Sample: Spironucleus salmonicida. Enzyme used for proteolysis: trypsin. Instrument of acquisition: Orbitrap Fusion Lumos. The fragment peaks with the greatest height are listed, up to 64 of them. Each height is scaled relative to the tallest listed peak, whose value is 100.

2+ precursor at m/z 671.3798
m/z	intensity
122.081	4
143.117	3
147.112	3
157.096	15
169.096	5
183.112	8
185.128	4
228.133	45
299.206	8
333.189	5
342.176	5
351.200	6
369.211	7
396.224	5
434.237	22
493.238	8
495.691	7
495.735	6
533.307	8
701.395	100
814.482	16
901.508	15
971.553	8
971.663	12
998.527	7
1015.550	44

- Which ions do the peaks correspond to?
  147.112 [y(1)] | 157.096 [b(2)] | 169.096 [internal PA] | 228.133 [b(3)] | 333.189 [y(2)] | 342.176 [internal GAVN] | 351.200 [y(6)++] | 369.211 [internal SIPA] | 434.237 [y(3)] | 533.307 [y(4)] | 701.395 [y(6)] | 814.482 [y(7)] | 901.508 [y(8)] | 998.527 [y(9)-NH3] | 1015.550 [y(9)]

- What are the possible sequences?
  1. VGAVNSIPAVTWK (0.99)

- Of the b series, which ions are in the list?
  b2 and b3.

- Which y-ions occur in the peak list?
  y1, y2, y3, y4, y6, y7, y8 and y9.

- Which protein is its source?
  A-type flavoprotein 2 (SS50377_10814, K7REL8), residues 366 to 378.

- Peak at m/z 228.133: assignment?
  m/z 228.133 is b(3): the first 3 residues (VGA), charge 1+.